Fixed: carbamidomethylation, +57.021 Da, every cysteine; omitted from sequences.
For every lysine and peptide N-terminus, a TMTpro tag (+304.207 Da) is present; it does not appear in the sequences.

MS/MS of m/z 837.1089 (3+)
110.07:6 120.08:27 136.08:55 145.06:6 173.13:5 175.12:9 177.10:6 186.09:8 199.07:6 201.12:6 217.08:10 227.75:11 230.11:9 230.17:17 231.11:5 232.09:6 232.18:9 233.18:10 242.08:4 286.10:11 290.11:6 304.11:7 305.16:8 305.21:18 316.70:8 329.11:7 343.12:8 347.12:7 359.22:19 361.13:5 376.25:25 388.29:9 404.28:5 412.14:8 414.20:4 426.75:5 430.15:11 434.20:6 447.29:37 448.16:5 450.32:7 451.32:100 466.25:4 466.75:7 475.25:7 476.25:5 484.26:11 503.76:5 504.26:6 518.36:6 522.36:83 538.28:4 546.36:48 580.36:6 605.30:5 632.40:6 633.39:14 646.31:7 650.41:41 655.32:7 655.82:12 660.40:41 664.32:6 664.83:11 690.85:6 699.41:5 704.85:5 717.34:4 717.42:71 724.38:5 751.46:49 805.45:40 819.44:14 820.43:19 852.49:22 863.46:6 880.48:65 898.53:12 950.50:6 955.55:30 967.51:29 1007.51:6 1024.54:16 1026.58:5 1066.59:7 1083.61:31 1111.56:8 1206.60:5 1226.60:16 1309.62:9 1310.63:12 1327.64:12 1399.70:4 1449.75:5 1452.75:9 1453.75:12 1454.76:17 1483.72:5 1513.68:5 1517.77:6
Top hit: AAVNGYSGSDTVGAGFTQAK [secure, 99%]
Error: -2.3 ppm
Intensity explained: 69%
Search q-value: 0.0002
Source protein: Heat shock 70 kDa protein 12A (HSPA12A, O43301)
Location: 261-280
Neutral mass: 2508.305 Da
Explained peaks: 451.32 -> y1; 522.36 -> y2; 717.42 -> b5; 880.48 -> b6; 136.08 -> immonium Y; 751.46 -> y4; 546.36 -> b3; 650.41 -> y3; 660.40 -> b4; 447.29 -> b2; 1083.61 -> y8; 955.55 -> y6; 967.51 -> b7; 120.08 -> immonium F; 376.25 -> b1; 852.49 -> a6; 305.21 -> whole tag; 1024.54 -> b8; 1226.60 -> b10; 633.39 -> y3-NH3; 898.53 -> y5; 1327.64 -> b11; 1310.63 -> b11-H2O isotope; 286.10 -> int. SDT-H2O; 217.08 -> int. DT; 230.11 -> int. TQ; 1309.62 -> b11-H2O; 186.09 -> int. GAG; 1111.56 -> b9; 304.11 -> int. SDT; 347.12 -> int. SGSD; 1066.59 -> y8-NH3; 863.46 -> b6-NH3; 199.07 -> int. DT-H2O; 632.40 -> y3-H2O; 434.20 -> int. VNGY; 1007.51 -> b8-NH3; 232.09 -> int. SGS; 201.12 -> int. TV; 518.36 -> a3; 145.06 -> int. SG; 361.13 -> int. GSDT; 1026.58 -> y7; 699.41 -> b5-H2O; 173.13 -> int. TV-CO; 1483.72 -> b13

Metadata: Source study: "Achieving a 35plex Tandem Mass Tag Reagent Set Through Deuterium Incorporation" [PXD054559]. The sample was taken from Homo sapiens. Conditions of this sample: material: cells. Protein digestion was performed with trypsin. Fragmented using HCD.